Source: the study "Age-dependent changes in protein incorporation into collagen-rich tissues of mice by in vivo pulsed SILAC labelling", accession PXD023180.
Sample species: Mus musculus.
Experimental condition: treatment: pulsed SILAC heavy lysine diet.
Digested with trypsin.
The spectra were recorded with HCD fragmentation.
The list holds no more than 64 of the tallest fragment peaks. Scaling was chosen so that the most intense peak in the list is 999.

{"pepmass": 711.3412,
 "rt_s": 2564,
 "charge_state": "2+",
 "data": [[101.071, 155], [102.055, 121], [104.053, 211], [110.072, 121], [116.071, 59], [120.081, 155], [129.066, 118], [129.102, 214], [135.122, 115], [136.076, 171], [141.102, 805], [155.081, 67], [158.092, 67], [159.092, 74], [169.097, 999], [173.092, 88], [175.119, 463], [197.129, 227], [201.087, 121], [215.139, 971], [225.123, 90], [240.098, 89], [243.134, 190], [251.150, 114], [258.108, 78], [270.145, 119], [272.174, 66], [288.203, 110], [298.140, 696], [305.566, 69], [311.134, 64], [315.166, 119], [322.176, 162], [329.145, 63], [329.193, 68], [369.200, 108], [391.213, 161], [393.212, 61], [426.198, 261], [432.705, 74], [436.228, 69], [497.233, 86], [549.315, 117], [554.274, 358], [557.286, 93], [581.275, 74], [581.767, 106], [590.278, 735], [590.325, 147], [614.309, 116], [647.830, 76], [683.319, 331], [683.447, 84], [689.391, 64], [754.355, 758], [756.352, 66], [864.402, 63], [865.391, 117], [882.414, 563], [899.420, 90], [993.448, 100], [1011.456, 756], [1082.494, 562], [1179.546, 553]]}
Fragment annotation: y1 at 175.119 | y2 at 288.203 | y3 at 391.213 | y4 at 554.274 | y5 at 683.319 | y6 at 754.355 | y7 at 882.414 | y8 at 1011.456 | y9 at 1082.494 | y10 at 1179.546 | y10 2+ at 590.278 | b2 at 243.134 | y1-NH3 at 158.092 | y7-H2O at 864.402 | y7-NH3 at 865.391 | y7-H2O 2+ at 432.705 | y8-H2O at 993.448 | y10-H2O 2+ at 581.275 | y10-NH3 2+ at 581.767 | b2-H2O at 225.123 | b3-H2O at 322.176 | b4-H2O at 393.212 | a1 at 102.055 | a2 at 215.139 | internal PA-CO at 141.102 | internal PA at 169.097 | internal AE-CO at 173.092 | internal AE at 201.087 | internal EQ-H2O at 240.098 | internal EQ at 258.108 | internal PAE at 298.140 | internal AEQ-H2O at 311.134 | internal AEQ at 329.145 | internal PAEQ at 426.198 | internal PAEQA at 497.233 | imm(Q) at 101.071 | imm(Y) at 136.076
Best candidate: ELPAEQAEYCIR
Estimated confidence: 99%
Could also be: none
Theoretical neutral mass: 1420.6657 Da; Intensity explained: 79%; Bond coverage: 10 of 11; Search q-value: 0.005; Source protein: Alpha-actinin-3 (Actn3, O88990); Location: 859-870; Species: Mus musculus; Measured neutral mass: 1420.668 Da; Residues the ladder does not order: E1-L2